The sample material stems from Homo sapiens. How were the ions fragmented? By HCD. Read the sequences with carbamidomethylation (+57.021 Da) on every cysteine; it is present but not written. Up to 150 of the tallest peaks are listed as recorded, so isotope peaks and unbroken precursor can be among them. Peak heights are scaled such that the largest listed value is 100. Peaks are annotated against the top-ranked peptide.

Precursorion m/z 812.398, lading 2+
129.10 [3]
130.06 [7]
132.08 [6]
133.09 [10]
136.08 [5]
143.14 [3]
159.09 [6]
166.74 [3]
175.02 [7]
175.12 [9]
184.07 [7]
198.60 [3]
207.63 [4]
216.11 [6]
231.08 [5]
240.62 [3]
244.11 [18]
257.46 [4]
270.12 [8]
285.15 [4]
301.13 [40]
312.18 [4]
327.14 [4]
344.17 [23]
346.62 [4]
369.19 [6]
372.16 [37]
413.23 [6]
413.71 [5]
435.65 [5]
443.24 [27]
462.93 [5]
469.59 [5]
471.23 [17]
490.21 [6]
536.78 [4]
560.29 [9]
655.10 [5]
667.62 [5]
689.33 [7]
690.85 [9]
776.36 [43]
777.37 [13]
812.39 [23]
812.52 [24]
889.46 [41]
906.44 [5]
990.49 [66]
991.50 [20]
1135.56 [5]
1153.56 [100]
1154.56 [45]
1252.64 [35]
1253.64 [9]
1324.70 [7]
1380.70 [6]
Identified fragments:
* 136.08 = imm(Y)
* 159.09 = imm(W)
* 175.12 = y1+
* 216.11 = a2+
* 244.11 = b2+
* 301.13 = b3+
* 312.18 = y2+
* 344.17 = a4+
* 372.16 = b4+
* 413.23 = y3+
* 443.24 = a5+
* 471.23 = b5+
* 560.29 = y4+
* 689.33 = y5+
* 690.85 = y12++
* 776.36 = y6+
* 777.37 = y6+ isotope
* 812.39 = p++
* 889.46 = y7+
* 990.49 = y8+
* 991.50 = y8+ isotope
* 1135.56 = y9-H2O+
* 1153.56 = y9+
* 1154.56 = y9+ isotope
* 1252.64 = y10+
* 1253.64 = y10+ isotope
* 1380.70 = y12+
Candidate peptides:
  GWGAVYTLSEFTHR (99%)
Monoisotopic mass: 1622.7841 Da; Cleavages seen: 12 of 13; From protein: Protein N-terminal glutamine amidohydrolase (NTAQ1, Q96HA8); Species: Homo sapiens; Measured neutral mass: 1622.781 Da